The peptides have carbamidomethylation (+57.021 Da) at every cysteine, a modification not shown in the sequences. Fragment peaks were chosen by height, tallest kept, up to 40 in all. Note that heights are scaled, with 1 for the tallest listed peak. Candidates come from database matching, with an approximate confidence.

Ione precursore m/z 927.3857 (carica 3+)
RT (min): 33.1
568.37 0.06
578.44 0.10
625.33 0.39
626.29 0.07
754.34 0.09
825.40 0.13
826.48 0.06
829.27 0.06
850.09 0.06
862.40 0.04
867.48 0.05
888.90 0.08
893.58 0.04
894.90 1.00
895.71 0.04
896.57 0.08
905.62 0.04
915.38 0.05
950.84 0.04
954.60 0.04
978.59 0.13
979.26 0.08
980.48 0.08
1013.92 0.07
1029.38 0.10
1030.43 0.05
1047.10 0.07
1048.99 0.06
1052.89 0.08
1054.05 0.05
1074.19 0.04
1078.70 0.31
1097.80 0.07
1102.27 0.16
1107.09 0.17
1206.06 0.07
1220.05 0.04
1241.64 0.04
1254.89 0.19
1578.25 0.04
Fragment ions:
- y6, 568.37
- y8 +EG, 754.34
- y9 +A, 825.40
- y10 +A, 896.57
- y17^2, 867.48
- y21^2, 1102.27
- b6, 578.44
- b15^2, 850.09
- b18^2 +EGA, 978.59
- b19^2 +A, 1013.92
- b20^2 +E, 1078.70
- b21^2 +G, 1107.09
- y21-H3PO4^2, 1052.89
- b25-H3PO4^2, 1206.06
- y7 or y13^2, 625.33
- b20-H3PO4^2 or b10-H2O, 1029.38
- b25^2 or b26-H3PO4^2, 1254.89
- prec-H3PO4^3, 894.90
- y9 isotope, 826.48
Potential peptides: {"LPAPAKPEQDSDS[+79.9663]DS[+79.9663]EGAAEGPAGAPR": 0.35, "LPAPAKPEQDS[+79.9663]DSDS[+79.9663]EGAAEGPAGAPR": 0.30, "LPAPAKPEQDS[+79.9663]DS[+79.9663]DSEGAAEGPAGAPR": 0.25}
The fragments leave the site open.
Protein match: NFATC2-interacting protein (Nfatc2ip, O09130) | Protein positions: 69-95 | Taxon: Mus musculus | Neutral mass: 2779.135 Da

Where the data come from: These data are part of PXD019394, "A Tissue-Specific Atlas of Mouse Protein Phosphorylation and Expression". The biological source of the sample is Mus musculus. Digestion: trypsin. Which instrument and fragmentation? LTQ Orbitrap and CID. The fragment scans are low resolution (about ±0.5 m/z).